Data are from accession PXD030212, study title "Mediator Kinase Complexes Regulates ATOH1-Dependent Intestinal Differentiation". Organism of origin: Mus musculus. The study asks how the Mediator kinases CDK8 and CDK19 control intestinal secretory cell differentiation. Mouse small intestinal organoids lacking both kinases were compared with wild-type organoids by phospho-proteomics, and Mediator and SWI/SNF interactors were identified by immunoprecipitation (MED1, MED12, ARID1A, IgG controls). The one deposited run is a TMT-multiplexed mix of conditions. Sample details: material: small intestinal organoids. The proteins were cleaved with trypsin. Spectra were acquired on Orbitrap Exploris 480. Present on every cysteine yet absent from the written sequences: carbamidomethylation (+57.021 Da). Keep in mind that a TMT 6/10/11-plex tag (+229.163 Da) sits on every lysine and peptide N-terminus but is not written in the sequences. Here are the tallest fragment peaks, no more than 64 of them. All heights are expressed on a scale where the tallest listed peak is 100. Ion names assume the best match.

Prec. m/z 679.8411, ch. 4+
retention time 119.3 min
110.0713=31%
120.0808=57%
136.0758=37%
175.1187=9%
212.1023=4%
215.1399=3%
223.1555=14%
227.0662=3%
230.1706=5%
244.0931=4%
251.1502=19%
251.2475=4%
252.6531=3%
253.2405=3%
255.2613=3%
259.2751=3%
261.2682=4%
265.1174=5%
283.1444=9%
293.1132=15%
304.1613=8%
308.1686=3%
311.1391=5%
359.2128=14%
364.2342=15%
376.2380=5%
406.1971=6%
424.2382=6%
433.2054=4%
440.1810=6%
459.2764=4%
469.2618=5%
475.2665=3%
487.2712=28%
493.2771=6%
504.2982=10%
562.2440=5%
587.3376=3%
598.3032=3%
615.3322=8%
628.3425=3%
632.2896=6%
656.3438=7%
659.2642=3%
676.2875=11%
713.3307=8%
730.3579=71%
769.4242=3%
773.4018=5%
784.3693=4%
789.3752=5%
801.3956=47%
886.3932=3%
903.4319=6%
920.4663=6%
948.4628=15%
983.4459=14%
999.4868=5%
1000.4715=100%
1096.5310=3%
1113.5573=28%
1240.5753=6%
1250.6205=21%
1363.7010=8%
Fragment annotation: 110.0713 = H immonium, 120.0808 = F immonium, 136.0758 = Y immonium, 175.1187 = y1+, 212.1023 = internal-PN, 223.1555 = internal-LH-CO, 230.1706 = cleaved tag, 244.0931 = internal-QN[Deamidated], 251.1502 = internal-LH, 265.1174 = internal-YE-CO, 283.1444 = internal-FY-CO, 293.1132 = internal-YE, 304.1613 = y2+, 311.1391 = internal-FY, 359.2128 = b1+, 364.2342 = internal-ILH, 406.1971 = internal-YEI, 433.2054 = y3+, 440.1810 = internal-FYE, 459.2764 = a2+, 469.2618 = b2-H2O+, 487.2712 = b2+, 493.2771 = internal-EILH, 562.2440 = y4+, 587.3376 = a3+, 598.3032 = b3-NH3+, 615.3322 = b3+, 659.2642 = y5-NH3+, 676.2875 = y5+, 713.3307 = b4-NH3+, 730.3579 = b4+, 773.4018 = a5+, 784.3693 = b5-NH3+, 789.3752 = y6+, 801.3956 = b5+, 886.3932 = y7-NH3+, 920.4663 = a6+, 948.4628 = b6+, 983.4459 = y8-NH3+, 1000.4715 = y8+, 1096.5310 = y9-NH3+, 1113.5573 = y9+, 1240.5753 = b8+, 1250.6205 = y10+, 1363.7010 = y11+
Matches:
  EQQN[Deamidated]AFYEILHLPNLNEEQ[Deamidated]R (firm)
Theoretical neutral mass: 2715.3343 Da
Precursor error: +0.4 ppm
Matched intensity: 89%
Cleavages seen: 17 of 19
Protein: Immunoglobulin G-binding protein A (spa, P38507)
Taxon: Staphylococcus aureus
Precursor neutral mass: 2715.335 Da